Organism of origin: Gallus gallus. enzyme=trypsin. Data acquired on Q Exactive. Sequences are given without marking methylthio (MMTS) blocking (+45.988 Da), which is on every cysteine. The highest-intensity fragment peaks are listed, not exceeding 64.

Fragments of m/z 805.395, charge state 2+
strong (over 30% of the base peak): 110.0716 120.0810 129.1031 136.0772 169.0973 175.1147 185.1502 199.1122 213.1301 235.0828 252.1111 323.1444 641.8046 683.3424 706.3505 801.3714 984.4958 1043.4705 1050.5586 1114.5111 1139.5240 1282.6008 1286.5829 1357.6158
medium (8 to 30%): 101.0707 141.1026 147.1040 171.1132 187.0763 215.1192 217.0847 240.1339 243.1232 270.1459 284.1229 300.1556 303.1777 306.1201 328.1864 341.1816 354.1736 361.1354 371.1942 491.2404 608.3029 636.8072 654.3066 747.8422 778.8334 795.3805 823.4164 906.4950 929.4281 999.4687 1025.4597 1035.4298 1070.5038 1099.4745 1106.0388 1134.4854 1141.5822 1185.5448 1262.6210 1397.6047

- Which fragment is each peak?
  immonium Q (101.0707), immonium F (120.0810), immonium Y (136.0772), internal PAA (240.1339), internal DPA (284.1229), b(3) (328.1864), y(4) (491.2404), y(11)^2 (641.8046), y(5) (654.3066), y(6) (801.3714), y(7) (929.4281), y(8) (1043.4705), y(9) (1114.5111), y(10) (1185.5448), y(11) (1282.6008)

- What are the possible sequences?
  VLDPAANQFYNMAR
Reliability: 99%
Also possible: nothing close

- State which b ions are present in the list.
  b3.

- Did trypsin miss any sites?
  None present.

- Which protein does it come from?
  Nucleoporin 210 (NUP210, A0A8V1A6M1), residues 1255 to 1268.